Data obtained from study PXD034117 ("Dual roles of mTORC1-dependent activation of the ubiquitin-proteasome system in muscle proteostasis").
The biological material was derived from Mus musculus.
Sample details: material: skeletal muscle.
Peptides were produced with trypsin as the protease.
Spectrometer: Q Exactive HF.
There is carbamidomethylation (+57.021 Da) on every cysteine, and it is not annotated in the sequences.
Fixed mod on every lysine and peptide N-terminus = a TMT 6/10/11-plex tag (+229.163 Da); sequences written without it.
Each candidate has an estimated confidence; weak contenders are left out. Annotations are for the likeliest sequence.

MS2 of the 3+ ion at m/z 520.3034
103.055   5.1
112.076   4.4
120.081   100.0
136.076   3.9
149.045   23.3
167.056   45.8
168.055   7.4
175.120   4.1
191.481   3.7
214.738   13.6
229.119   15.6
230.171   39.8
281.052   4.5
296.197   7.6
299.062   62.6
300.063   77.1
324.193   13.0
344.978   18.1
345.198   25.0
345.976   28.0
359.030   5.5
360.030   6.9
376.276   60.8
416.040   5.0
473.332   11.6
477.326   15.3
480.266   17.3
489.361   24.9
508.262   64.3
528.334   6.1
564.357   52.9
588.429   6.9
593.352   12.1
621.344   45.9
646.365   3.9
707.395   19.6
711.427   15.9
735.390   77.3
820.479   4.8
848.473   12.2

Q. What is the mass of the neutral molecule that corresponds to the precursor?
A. Using (m/z − 1.00728) × 3, the mass is 1557.888 Da.

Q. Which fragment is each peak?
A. 376.276 y1, 477.326 y2, 564.357 y3, 711.427 y4, 345.198 b1, 508.262 b2, 621.344 b3, 735.390 b4, 848.473 b5, 480.266 a2, 593.352 a3, 707.395 a4, 820.479 a5, 120.081 Imm-F, 136.076 Imm-Y, 230.171 tag ion

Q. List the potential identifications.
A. DYINLFSTK
Estimated confidence: 99%

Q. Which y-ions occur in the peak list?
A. y1, y2, y3 and y4.